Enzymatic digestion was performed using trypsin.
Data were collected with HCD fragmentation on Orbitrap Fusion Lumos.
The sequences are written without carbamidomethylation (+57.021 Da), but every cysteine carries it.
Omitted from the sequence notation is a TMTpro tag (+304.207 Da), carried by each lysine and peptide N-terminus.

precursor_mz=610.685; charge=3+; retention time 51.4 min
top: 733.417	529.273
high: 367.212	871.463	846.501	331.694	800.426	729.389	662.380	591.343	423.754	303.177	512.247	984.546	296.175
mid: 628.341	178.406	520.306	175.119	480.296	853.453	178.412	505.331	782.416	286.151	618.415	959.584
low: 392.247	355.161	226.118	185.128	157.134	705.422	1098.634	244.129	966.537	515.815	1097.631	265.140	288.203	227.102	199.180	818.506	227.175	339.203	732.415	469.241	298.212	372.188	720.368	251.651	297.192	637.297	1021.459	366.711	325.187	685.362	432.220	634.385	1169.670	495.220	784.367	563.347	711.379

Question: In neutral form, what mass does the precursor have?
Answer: Taking the proton mass 1.00728 off the m/z and then multiplying by 3 gives 1829.033 Da.

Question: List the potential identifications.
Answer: SQAAALLAATVPEQR (0.99)

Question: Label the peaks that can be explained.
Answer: 175.119 -> y1, 303.177 -> y2, 432.220 -> y3, 529.273 -> y4, 265.140 -> y4++, 628.341 -> y5, 729.389 -> y6, 800.426 -> y7, 871.463 -> y8, 984.546 -> y9, 1097.631 -> y10, 392.247 -> b1, 520.306 -> b2, 591.343 -> b3, 662.380 -> b4, 733.417 -> b5, 846.501 -> b6, 959.584 -> b7, 286.151 -> y2-NH3, 512.247 -> y4-NH3, 711.379 -> y6-H2O, 782.416 -> y7-H2O, 853.453 -> y8-H2O, 966.537 -> y9-H2O, 563.347 -> a3, 634.385 -> a4, 705.422 -> a5, 818.506 -> a6, 157.134 -> internal AL-CO, 185.128 -> internal AL, 199.180 -> internal LL-CO, 226.118 -> internal AAT-H2O, 227.102 -> internal PE, 227.175 -> internal LL, 244.129 -> internal AAT, 298.212 -> internal ALL, 355.161 -> internal PEQ, 1098.634 -> y10 iso1